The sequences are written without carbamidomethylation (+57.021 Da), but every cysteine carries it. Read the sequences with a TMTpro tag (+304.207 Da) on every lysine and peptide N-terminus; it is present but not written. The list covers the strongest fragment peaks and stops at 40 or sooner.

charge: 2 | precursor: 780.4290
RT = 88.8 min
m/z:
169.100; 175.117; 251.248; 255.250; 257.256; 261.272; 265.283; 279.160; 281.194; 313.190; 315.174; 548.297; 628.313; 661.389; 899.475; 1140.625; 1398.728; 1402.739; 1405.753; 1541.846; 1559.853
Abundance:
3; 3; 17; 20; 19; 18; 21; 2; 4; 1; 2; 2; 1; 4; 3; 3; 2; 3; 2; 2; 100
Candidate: DGALPATMVQPR - highly likely, 90%
Modifications: only the fixed ones | Calculated monoisotopic mass: 1558.8462 Da | Error: -1.8 ppm | Bond coverage: 4 of 11
Annotated peaks: 175.117 (y1); 548.297 (b3); 661.389 (b4); 899.475 (y8); 1140.625 (y11); 1559.853 (prec)

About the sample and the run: organism=Cricetulus griseus. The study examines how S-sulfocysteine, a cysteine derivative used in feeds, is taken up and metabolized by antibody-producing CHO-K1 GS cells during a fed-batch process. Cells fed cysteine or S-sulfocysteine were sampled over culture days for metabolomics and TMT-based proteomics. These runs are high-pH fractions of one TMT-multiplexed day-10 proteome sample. Recorded for this sample: run type: fraction series; strain: CHO-K1 GS; material: cells; extract: tryptic peptides, high pH reversed-phase fraction; fraction: fraction 2. The enzyme used for digestion was trypsin. Acquired on timsTOF Pro.